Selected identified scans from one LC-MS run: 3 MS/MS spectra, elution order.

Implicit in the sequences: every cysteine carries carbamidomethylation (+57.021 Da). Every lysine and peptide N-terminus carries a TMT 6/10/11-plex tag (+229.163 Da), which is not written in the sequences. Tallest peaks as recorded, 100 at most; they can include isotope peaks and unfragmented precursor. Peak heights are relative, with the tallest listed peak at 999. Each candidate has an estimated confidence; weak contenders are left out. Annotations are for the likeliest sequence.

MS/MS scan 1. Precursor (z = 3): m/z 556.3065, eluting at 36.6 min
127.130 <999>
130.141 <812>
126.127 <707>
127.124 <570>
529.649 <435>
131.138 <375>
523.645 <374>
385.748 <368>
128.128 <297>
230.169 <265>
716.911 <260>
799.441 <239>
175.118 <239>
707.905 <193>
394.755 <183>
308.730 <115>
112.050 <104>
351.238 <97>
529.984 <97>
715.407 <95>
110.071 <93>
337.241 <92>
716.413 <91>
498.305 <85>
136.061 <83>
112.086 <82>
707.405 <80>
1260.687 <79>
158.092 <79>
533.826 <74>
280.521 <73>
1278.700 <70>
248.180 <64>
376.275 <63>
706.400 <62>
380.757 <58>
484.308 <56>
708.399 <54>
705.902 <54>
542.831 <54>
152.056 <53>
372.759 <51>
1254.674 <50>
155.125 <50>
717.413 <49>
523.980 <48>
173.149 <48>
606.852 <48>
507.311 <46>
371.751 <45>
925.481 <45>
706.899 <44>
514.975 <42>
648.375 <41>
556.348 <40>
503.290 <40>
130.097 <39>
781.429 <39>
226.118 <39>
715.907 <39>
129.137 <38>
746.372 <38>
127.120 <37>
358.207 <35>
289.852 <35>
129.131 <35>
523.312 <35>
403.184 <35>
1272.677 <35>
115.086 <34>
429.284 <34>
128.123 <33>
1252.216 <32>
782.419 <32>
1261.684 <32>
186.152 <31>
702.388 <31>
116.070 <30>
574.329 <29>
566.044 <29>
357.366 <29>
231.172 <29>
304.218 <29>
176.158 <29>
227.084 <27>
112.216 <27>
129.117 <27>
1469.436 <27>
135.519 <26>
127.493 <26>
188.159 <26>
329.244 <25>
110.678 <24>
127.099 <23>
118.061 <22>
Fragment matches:
mz,ion
175.12,y1 +R
503.29,y4 +QTV
574.33,y5 +A
702.39,y6 +Q
799.44,y7 +P
351.24,b3++ +GKG
158.09,y1-NH3
358.21,y3-NH3
781.43,y7-H2O
782.42,y7-NH3
925.48,y9-H3PO4
385.75,b4-H3PO4++
498.31,b6-H3PO4++
533.83,b7-H3PO4++
648.38,b9-H3PO4++
523.65,precursor-H3PO4+++
112.09,immonium R-NH3
230.17,intact tag
126.13,reporter
127.12,reporter
127.12,reporter
127.13,reporter
128.12,reporter
128.13,reporter
129.13,reporter
129.14,reporter
130.14,reporter
131.14,reporter
231.17,intact tag iso1
523.98,precursor-H3PO4+++ iso1
Candidate sequences:
1. GKGS[Phospho]PQAQTVR, secure
Order not fixed by the main ion series: G1-G3, Q8-V10

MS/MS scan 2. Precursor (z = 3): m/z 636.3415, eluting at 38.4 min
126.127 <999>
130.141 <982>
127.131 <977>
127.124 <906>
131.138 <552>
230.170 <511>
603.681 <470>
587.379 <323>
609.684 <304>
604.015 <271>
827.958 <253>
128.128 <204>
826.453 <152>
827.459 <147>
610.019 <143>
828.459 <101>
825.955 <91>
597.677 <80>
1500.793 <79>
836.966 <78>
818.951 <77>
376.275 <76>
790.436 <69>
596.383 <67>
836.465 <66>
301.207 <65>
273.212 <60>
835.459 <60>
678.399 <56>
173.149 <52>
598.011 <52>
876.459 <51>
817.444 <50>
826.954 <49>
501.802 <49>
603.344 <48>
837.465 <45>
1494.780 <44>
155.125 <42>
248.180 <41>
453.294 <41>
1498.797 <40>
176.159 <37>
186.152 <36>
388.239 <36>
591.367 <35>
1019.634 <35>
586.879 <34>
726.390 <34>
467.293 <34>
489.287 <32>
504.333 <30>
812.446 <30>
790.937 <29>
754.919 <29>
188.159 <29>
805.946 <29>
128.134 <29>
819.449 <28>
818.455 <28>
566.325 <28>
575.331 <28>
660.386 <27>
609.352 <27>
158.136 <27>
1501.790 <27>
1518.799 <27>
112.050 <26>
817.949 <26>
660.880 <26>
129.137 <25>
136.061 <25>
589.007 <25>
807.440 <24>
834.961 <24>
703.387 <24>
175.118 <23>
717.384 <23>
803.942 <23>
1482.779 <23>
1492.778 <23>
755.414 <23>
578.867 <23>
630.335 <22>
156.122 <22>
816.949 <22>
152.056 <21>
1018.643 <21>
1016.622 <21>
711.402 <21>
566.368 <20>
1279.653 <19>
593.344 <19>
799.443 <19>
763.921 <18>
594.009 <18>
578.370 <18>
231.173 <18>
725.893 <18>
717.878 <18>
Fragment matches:
mz,ion
376.28,y1 +K
504.33,y2 +Q
591.37,y3 +S
678.40,y4 +S
807.44,y5 +E
301.21,b1 +A
388.24,b2 +S
489.29,b3 +T
467.29,b5++ +SK
660.39,y4-H2O
876.46,y6-H3PO4
711.40,y9-H3PO4++
754.92,y10-H3PO4++
501.80,b6-H3PO4++
566.33,b7-H3PO4++
717.38,b10-H3PO4++
273.21,a1
603.68,precursor-H3PO4+++
630.34,precursor-H2O+++
230.17,intact tag
126.13,reporter
127.12,reporter
127.13,reporter
128.13,reporter
128.13,reporter
129.14,reporter
130.14,reporter
131.14,reporter
231.17,intact tag iso1
604.02,precursor-H3PO4+++ iso1
755.41,y10-H3PO4++ iso1
Candidate sequences:
1. ASTSKS[Phospho]ESSQK, secure
Order not fixed by the main ion series: S4-K5

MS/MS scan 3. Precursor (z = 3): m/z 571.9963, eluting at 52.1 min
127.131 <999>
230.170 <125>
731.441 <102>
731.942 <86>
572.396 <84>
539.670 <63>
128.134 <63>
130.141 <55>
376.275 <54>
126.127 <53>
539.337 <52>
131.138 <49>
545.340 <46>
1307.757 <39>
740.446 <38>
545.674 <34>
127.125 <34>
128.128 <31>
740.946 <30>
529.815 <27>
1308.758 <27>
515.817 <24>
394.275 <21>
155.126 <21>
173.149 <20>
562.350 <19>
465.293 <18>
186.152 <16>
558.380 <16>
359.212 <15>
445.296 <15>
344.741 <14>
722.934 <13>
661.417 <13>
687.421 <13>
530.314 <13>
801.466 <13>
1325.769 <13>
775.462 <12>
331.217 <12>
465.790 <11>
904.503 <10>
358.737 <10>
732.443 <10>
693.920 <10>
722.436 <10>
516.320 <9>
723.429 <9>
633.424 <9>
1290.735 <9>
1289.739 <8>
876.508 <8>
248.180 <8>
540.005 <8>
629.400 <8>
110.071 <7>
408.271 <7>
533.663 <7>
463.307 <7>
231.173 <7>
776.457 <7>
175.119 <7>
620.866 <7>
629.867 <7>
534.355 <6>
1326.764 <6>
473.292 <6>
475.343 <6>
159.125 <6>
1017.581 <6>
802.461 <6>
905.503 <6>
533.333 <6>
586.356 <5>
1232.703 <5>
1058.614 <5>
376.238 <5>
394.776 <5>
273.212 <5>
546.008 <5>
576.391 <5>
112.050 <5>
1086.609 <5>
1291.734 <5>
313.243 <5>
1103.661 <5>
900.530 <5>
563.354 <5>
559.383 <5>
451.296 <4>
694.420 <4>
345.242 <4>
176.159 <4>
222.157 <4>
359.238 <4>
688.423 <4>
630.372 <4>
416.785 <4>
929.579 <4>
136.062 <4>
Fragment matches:
mz,ion
376.28,y1 +K
359.21,b1 +E
358.74,b2++ +K
408.27,b3++ +V
929.58,b4 +N
465.29,b4++
1058.61,b5 +E
529.82,b5++
586.36,b6++ +L
445.30,y2-H3PO4
558.38,y3-H3PO4
687.42,y4-H3PO4
801.47,y5-H3PO4
900.53,y6-H3PO4
629.40,y7-H3PO4++
620.87,b7-H3PO4++
331.22,a1
539.34,precursor-H3PO4+++
230.17,intact tag
126.13,reporter
127.13,reporter
127.13,reporter
128.13,reporter
128.13,reporter
130.14,reporter
131.14,reporter
231.17,intact tag iso1
359.24,b2++ iso1
530.31,b5++ iso1
539.67,precursor-H3PO4+++ iso1
540.01,precursor-H3PO4+++ iso2
559.38,y3-H3PO4 iso1
688.42,y4-H3PO4 iso1
Candidate sequences:
1. EKVNELS[Phospho]K, secure
Order not fixed by the main ion series: none

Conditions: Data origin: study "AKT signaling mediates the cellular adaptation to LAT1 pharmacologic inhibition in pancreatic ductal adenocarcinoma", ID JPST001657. Organism(s): Homo sapiens. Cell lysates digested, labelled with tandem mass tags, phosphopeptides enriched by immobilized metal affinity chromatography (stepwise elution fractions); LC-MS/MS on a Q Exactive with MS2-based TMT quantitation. Cleavage enzyme: trypsin. The instrument used was Q Exactive.